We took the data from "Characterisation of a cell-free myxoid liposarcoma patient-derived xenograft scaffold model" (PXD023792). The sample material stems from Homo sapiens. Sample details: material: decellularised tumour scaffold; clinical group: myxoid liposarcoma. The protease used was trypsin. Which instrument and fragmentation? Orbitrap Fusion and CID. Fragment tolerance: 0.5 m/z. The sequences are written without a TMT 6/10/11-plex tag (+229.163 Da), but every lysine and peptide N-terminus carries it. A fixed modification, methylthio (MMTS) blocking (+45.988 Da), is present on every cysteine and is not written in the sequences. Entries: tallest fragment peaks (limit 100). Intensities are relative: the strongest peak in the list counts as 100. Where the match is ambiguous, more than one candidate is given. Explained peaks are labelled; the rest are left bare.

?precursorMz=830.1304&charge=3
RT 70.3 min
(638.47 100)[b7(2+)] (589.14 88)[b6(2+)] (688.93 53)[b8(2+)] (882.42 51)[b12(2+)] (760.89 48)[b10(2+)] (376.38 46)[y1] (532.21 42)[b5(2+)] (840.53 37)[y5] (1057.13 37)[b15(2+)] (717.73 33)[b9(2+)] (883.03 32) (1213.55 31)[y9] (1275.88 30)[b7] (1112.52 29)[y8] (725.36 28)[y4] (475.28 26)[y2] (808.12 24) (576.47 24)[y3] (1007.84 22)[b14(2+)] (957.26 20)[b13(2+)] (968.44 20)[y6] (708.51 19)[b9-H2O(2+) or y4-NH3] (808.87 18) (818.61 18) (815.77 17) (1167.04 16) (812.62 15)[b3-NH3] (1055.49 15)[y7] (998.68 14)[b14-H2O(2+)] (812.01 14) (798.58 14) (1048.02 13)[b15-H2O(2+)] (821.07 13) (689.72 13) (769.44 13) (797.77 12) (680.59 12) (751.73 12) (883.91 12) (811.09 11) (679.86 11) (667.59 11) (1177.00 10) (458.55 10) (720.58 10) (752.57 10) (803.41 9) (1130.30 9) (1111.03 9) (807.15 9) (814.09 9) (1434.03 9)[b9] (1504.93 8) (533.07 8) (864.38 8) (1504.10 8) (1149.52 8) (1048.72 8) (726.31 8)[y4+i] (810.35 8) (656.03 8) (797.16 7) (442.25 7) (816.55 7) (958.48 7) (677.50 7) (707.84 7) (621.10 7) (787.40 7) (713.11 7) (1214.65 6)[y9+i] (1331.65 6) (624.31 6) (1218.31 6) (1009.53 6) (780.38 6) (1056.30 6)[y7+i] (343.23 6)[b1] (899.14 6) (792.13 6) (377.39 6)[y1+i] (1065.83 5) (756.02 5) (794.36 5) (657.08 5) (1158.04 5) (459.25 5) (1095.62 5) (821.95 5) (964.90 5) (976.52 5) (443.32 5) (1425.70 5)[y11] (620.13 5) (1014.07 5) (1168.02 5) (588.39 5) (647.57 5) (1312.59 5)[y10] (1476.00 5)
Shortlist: {"LKESFLVTGSQDCTVK": 0.99}
Modified residues: only the fixed ones | Calculated mass: 2487.3686 Da | Error: +0.3 ppm | Explained intensity: 59% | Backbone bonds with an ion: 12 of 15 | Observed mass: 2487.369 Da